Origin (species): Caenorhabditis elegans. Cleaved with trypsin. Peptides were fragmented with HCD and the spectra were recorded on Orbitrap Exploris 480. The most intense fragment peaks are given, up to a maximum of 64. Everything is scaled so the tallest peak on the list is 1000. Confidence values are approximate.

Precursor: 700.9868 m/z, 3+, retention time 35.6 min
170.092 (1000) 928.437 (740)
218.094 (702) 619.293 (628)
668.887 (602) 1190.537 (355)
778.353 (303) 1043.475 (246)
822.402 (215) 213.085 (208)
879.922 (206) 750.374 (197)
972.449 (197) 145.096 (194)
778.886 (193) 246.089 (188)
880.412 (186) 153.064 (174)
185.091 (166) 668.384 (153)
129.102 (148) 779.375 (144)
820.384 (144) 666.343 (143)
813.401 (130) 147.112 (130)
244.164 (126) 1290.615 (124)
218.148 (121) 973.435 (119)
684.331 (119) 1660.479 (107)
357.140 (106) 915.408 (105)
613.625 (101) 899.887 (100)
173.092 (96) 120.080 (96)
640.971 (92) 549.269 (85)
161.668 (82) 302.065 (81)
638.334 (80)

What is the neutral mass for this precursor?
From (m/z − 1.00728) × 3 we get 2099.939 Da.

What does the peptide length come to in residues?
21 residues.

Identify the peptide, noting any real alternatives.
NMPDSGPLVFAGHGSSAEEAK
ID confidence: fairly high
Could also be: none in contention

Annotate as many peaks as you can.
120.080 imm F; 129.102 y1-H2O; 147.112 y1; 185.091 int PD-CO; 213.085 int PD; 218.094 a2; 218.148 y2; 246.089 b2; 357.140 int PDSG; 619.293 y19^3+; 750.374 y15^2+; 778.353 y8; 778.886 y16^2+; 813.401 y17-H2O^2+; 822.402 y17^2+; 879.922 y18^2+; 915.408 y9; 928.437 y19^2+; 1043.475 y11; 1190.537 y12